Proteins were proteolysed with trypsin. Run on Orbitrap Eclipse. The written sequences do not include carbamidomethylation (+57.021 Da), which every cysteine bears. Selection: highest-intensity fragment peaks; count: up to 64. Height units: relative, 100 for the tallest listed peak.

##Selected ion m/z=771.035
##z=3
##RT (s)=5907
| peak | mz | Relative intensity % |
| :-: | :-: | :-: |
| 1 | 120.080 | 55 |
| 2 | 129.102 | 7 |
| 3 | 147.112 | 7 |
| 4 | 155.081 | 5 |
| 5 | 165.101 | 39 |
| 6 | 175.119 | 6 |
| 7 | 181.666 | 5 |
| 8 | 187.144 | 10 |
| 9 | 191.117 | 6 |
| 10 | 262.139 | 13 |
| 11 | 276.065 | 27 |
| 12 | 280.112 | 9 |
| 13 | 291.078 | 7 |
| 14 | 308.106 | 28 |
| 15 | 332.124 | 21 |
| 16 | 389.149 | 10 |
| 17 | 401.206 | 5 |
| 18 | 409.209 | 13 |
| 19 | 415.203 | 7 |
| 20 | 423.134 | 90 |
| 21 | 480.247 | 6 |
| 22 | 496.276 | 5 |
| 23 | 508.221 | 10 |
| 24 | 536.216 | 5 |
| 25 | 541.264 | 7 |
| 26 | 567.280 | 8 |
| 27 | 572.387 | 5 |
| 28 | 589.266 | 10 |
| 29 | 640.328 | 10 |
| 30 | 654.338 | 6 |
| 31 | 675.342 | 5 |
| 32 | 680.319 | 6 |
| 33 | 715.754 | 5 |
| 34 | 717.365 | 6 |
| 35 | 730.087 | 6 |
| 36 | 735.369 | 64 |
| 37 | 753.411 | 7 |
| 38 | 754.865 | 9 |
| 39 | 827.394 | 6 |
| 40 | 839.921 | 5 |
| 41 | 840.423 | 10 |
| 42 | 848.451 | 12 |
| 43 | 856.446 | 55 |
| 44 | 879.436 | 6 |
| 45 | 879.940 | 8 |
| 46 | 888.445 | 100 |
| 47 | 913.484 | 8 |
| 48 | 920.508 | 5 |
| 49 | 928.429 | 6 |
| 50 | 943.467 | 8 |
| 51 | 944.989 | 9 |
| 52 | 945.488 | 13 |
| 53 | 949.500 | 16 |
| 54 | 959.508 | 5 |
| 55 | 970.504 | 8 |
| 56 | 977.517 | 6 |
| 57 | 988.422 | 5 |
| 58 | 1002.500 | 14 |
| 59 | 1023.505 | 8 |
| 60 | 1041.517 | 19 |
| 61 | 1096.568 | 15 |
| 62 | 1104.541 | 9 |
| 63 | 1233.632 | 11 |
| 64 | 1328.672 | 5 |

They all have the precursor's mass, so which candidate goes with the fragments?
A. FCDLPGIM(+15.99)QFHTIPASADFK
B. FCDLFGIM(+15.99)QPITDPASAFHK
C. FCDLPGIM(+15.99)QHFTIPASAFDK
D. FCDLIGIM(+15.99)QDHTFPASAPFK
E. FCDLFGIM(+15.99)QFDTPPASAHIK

C
Matched b and y ions: 16 for A, 7 for B, 18 for C, 7 for D and 7 for E.

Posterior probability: 0.99
Marked peaks: imm F at 120.080, y(1)-H2O at 129.102, y(1) at 147.112, int. PG at 155.081, y(2) at 262.139, int. CD at 276.065, a(2) at 280.112, b(2) at 308.106, int. CDL at 389.149, y(3) at 409.209, int. PGIM(+15.99) at 415.203, b(3) at 423.134, y(4) at 480.247, a(4) at 508.221, b(4) at 536.216, y(5) at 567.280, int. PASAFD at 589.266, int. PGIM(+15.99)QH at 680.319, y(7)-H2O at 717.365, y(7) at 735.369, y(13)(2+) at 754.865, y(15)(2+) at 839.921, y(15)(2+) iso1 at 840.423, y(8) at 848.451, y(16)-CH4SO(2+) at 856.446, y(16)-H2O(2+) at 879.436, y(16)-NH3(2+) at 879.940, y(16)(2+) at 888.445, y(17)(2+) at 944.989, y(17)(2+) iso1 at 945.488, y(9) at 949.500, y(18)-CH4SO(2+) at 970.504, y(18)(2+) at 1002.500, y(10) at 1096.568, y(11) at 1233.632